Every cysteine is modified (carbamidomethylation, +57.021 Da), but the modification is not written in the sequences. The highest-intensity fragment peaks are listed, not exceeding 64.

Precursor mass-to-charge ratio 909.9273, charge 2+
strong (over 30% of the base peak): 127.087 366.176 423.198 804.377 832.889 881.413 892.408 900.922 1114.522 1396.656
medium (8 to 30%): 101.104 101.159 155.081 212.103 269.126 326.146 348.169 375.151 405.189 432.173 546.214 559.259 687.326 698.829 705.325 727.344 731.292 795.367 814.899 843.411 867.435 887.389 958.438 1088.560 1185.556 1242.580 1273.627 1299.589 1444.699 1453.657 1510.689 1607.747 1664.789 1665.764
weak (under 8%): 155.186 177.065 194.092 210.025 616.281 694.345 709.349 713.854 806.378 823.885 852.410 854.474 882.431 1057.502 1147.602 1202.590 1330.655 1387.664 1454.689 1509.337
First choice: GPGPGGPGGAGVARGGAGGGPSGD
Confidence in the match: very strong, 99%
Could also be: none close
Chemical formula: C73H115N27O28; Calculated mass: 1817.8405 Da; Mass error: -0.2 ppm; Bonds covered: 21 of 23; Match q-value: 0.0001; From protein: Neurogranin (NRGN, Q92686); Location: 55-78; Protein's organism: Homo sapiens; Neutral mass: 1817.840 Da; Order taken from the database: P21-S22
Peak identities: 375.151 y4; 432.173 y5; 546.214 y7; 731.292 y10; 887.389 y11; 958.438 y12; 1057.502 y13; 1114.522 y14; 1185.556 y15; 1242.580 y16; 1299.589 y17; 1396.656 y18; 698.829 y18++; 1453.657 y19; 727.344 y19++; 1510.689 y20; 1607.747 y21; 804.377 y21++; 1664.789 y22; 832.889 y22++; 881.413 y23++; 155.081 b2; 212.103 b3; 366.176 b5; 423.198 b6; 705.325 b10; 1088.560 b14; 1202.590 b16; 1273.627 b17; 1330.655 b18; 1387.664 b19; 694.345 b19++; 1444.699 b20; 814.899 b22++; 843.411 b23++; 795.367 y21-H2O++; 823.885 y22-H2O++; 194.092 b3-H2O; 348.169 b5-H2O; 405.189 b6-H2O; 559.259 b8-H2O; 616.281 b9-H2O; 687.326 b10-H2O; 713.854 b20-H2O++; 806.378 b22-NH3++; 127.087 a2; 900.922 p-H2O++; 269.126 GPGG internal

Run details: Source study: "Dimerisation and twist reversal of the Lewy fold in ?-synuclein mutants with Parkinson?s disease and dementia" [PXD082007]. Material from Homo sapiens was analysed. Sample conditions: material: brain; extract: sarkosyl-insoluble fraction; method: label-free LC-MS/MS, Q Exactive Plus. Enzyme used for proteolysis: trypsin. Fragmentation used: HCD.